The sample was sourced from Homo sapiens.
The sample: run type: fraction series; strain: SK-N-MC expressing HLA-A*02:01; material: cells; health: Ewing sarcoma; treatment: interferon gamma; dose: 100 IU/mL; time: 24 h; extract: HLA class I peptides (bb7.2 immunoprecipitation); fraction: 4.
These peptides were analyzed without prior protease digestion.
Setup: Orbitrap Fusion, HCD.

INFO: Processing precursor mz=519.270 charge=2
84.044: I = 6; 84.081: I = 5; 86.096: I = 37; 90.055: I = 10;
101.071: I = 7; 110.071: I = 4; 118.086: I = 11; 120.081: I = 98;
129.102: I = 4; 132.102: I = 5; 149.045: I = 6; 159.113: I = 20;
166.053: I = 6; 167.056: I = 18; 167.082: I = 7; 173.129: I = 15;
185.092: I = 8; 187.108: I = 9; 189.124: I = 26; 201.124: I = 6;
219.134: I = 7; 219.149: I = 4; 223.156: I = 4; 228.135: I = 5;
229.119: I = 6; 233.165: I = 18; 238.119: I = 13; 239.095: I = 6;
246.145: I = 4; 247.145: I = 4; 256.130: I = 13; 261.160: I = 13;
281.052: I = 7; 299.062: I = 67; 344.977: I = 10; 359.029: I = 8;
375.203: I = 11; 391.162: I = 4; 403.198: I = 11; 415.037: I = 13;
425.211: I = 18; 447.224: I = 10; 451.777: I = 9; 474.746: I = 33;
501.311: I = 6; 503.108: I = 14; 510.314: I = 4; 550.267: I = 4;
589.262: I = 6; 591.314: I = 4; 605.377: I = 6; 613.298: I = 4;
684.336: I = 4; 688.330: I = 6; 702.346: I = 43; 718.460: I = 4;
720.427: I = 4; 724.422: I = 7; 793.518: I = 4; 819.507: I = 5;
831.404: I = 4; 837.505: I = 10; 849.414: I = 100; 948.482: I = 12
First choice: FLADPSAFVA (99%)
Chemical formula: C50H72N10O14
Calculated mass: 1036.5229 Da
Share of listed intensity explained: 52%
Cleavages seen: 5 of 9
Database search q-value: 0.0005
Neutral mass: 1036.525 Da
Peak assignments: 86.096 imm. L/I; 90.055 y1; 120.081 imm. F; 167.082 int(PS-18); 185.092 int(PS); 189.124 y2; 219.149 int(FV-28); 233.165 a2; 238.119 int(PSA-18); 247.145 int(FV); 256.130 int(PSA); 261.160 b2; 403.198 int(PSAF); 447.224 b4; 591.314 y6; 613.298 b6-18; 684.336 b7-18; 688.330 y7-18; 702.346 b7; 831.404 b8-18; 849.414 b8; 948.482 b9